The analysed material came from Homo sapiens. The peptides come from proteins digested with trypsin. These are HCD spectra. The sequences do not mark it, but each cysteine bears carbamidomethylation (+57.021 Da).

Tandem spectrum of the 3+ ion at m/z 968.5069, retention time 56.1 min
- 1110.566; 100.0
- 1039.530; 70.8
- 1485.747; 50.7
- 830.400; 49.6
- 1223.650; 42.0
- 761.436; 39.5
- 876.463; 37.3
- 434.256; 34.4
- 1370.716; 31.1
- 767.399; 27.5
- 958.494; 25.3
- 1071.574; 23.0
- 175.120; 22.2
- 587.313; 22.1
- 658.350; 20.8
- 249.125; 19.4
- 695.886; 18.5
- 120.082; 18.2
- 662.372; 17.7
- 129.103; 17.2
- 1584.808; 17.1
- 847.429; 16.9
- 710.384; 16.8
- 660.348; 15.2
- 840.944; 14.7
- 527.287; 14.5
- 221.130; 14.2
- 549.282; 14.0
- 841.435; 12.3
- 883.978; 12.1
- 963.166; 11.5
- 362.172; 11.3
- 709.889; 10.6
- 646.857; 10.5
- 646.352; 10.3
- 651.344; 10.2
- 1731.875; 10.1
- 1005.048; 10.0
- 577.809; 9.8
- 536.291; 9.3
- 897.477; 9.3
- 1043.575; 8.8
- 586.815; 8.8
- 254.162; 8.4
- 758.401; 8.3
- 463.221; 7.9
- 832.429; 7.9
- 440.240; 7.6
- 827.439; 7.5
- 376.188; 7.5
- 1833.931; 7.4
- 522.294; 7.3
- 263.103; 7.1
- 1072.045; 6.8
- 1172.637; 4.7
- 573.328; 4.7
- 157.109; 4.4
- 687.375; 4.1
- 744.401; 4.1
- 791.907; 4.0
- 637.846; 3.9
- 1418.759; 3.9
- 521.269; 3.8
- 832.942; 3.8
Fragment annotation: 175.120 y1 +R | 434.256 y3 +MK | 549.282 y4 +D | 662.372 y5 +L | 761.436 y6 +V | 876.463 y7 +D | 1039.530 y8 +Y | 1110.566 y9 +A | 1223.650 y10 +L | 1370.716 y11 +F | 1485.747 y12 +D | 1584.808 y13 +V | 1731.875 y14 +F | 254.162 b2 +RP | 440.240 b3 +W | 587.313 b4 +F | 658.350 b5 +A | 830.400 b7 +GD | 958.494 b8 +K | 1071.574 b9 +I | 536.291 b9²⁺ | 1172.637 b10 +T | 586.815 b10²⁺ | 660.348 b11²⁺ +F | 1418.759 b12 +V | 709.889 b12²⁺ | 767.399 b13²⁺ +D | 840.944 b14²⁺ +F | 897.477 b15²⁺ +L | 1072.045 b18²⁺ +AYD | 157.109 y1-H2O | 744.401 y6-NH3 | 527.287 b9-H2O²⁺ | 577.809 b10-H2O²⁺ | 651.344 b11-H2O²⁺ | 758.401 b13-H2O²⁺ | 832.429 b14-NH3²⁺ | 221.130 int TF-CO | 249.125 int TF | 263.103 int DF | 362.172 int FVD | 376.188 int DFL | 463.221 int TFVD | 120.082 Imm-F | 710.384 b12²⁺ isotope
Match: RPWFAGDKITFVDFLAYDVLDMKR, 99%
Formula: C137H203N33O35S; Error: +5.1 ppm; Cleavages seen: 20 of 23; Protein match: Glutathione S-transferase Mu 5 (GSTM5, P46439); Position in protein: 145-168; Organism: Homo sapiens